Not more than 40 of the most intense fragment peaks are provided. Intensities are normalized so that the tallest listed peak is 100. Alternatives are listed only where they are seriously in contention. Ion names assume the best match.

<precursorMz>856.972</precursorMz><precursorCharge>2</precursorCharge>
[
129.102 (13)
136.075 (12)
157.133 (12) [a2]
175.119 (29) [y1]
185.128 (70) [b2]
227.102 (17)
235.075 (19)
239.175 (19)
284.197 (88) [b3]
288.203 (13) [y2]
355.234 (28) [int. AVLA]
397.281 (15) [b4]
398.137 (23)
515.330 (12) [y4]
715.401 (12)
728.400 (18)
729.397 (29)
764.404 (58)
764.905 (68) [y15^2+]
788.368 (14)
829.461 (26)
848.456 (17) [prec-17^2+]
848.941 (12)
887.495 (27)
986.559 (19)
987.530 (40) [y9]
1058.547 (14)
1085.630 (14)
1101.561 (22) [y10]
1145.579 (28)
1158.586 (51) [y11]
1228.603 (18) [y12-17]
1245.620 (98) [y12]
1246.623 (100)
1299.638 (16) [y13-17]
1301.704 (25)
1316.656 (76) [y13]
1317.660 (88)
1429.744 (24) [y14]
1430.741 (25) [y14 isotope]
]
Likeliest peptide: IAVLASGNGTNAENIIR
Confidence: 0.99
Bond coverage: 10 of 16; Protein: Phosphoribosylglycinamide formyltransferase (purN, A0A3E4IPN5); Location: 5-21; Species: Bacteroides intestinalis; Observed mass: 1711.929 Da
Likely interfering peptide: M[+15.9949]SYATSDENIVEAIR (2+), giving b2 235.075, b3 398.137, y9 1058.547, y10 1145.579, y11 1246.623, y12 1317.660

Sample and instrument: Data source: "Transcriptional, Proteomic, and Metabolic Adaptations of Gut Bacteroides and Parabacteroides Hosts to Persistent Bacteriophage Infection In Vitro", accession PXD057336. Digested with trypsin. Measured on Orbitrap Exploris 480 (HCD).